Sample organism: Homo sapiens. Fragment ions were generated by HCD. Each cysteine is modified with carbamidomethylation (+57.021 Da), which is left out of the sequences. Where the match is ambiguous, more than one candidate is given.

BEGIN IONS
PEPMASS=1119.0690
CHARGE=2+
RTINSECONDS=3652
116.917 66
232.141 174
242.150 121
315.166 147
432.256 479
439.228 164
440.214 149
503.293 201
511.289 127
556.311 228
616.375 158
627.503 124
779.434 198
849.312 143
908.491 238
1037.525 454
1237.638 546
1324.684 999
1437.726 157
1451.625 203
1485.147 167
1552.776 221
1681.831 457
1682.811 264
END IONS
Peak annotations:
- y2+ +GR, 232.141
- y4+ +SL, 432.256
- y5+ +A, 503.293
- y6+ +L, 616.375
- y7+ +Y, 779.434
- y8+ +E, 908.491
- y9+ +E, 1037.525
- y11+ +SL, 1237.638
- y12+ +S, 1324.684
- y14+ +DL, 1552.776
- y15+ +E, 1681.831
- b3+ +AAV, 242.150
- b6+ +TNV, 556.311
- b5-H2O+, 439.228
- b5-NH3+, 440.214
- internal VTN, 315.166
Interpretation: AAVTNVEDLSSLEEYLASLGR, probability 99%
PTMs: none
Elemental formula: C96H157N25O36
Calculated mass: 2236.1223 Da
Error: +0.5 ppm
Bond coverage: 12 of 20
Protein's organism: Homo sapiens
Stretches of unproven order: A1-V3, T4-V6, D8-L9, S11-L12, S18-L19, G20-R21